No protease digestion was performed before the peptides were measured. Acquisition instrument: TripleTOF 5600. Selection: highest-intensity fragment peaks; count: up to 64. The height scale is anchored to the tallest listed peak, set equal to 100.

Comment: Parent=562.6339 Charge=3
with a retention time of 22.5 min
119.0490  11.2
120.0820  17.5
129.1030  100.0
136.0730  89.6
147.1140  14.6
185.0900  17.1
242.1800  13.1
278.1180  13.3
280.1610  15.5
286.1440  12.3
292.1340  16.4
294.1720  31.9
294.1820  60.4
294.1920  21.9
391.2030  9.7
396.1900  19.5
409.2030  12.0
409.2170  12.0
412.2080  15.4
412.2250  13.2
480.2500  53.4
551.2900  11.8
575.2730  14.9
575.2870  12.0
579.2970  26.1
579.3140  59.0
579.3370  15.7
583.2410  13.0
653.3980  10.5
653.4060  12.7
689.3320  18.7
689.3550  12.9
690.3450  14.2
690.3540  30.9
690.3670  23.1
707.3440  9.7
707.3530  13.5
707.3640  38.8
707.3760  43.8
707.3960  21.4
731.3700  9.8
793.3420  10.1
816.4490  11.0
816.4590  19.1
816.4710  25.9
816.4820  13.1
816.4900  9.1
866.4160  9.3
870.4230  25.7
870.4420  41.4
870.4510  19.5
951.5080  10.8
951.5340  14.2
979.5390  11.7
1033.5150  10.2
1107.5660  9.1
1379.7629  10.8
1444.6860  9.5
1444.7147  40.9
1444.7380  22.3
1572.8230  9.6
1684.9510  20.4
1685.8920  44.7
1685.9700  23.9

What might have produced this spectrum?
IKPSINYYQVADFK (confidence 99%)

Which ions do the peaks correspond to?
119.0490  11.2 [n/a]
120.0820  17.5 [imm. F]
129.1030  100.0 [y1-H2O]
136.0730  89.6 [imm. Y]
147.1140  14.6 [y1]
185.0900  17.1 [n/a]
242.1800  13.1 [b2]
278.1180  13.3 [n/a]
280.1610  15.5 [n/a]
286.1440  12.3 [internal VAD]
292.1340  16.4 [n/a]
294.1720  31.9 [n/a]
294.1820  60.4 [y2]
294.1920  21.9 [n/a]
391.2030  9.7 [y3-H2O]
396.1900  19.5 [n/a]
409.2030  12.0 [y3]
409.2170  12.0 [n/a]
412.2080  15.4 [n/a]
412.2250  13.2 [internal PSIN]
480.2500  53.4 [y4]
551.2900  11.8 [n/a]
575.2730  14.9 [n/a]
575.2870  12.0 [internal PSINY]
579.2970  26.1 [n/a]
579.3140  59.0 [y5]
579.3370  15.7 [n/a]
583.2410  13.0 [n/a]
653.3980  10.5 [b6]
653.4060  12.7 [n/a]
689.3320  18.7 [n/a]
689.3550  12.9 [y6-H2O]
690.3450  14.2 [y6-NH3]
690.3540  30.9 [n/a]
690.3670  23.1 [n/a]
707.3440  9.7 [n/a]
707.3530  13.5 [n/a]
707.3640  38.8 [n/a]
707.3760  43.8 [y6]
707.3960  21.4 [n/a]
731.3700  9.8 [n/a]
793.3420  10.1 [n/a]
816.4490  11.0 [n/a]
816.4590  19.1 [b7]
816.4710  25.9 [n/a]
816.4820  13.1 [n/a]
816.4900  9.1 [n/a]
866.4160  9.3 [n/a]
870.4230  25.7 [n/a]
870.4420  41.4 [y7]
870.4510  19.5 [n/a]
951.5080  10.8 [n/a]
951.5340  14.2 [a8]
979.5390  11.7 [b8]
1033.5150  10.2 [y8]
1107.5660  9.1 [b9]
1379.7629  10.8 [n/a]
1444.6860  9.5 [n/a]
1444.7147  40.9 [y12]
1444.7380  22.3 [n/a]
1572.8230  9.6 [y13]
1684.9510  20.4 [n/a]
1685.8920  44.7 [precursor]
1685.9700  23.9 [n/a]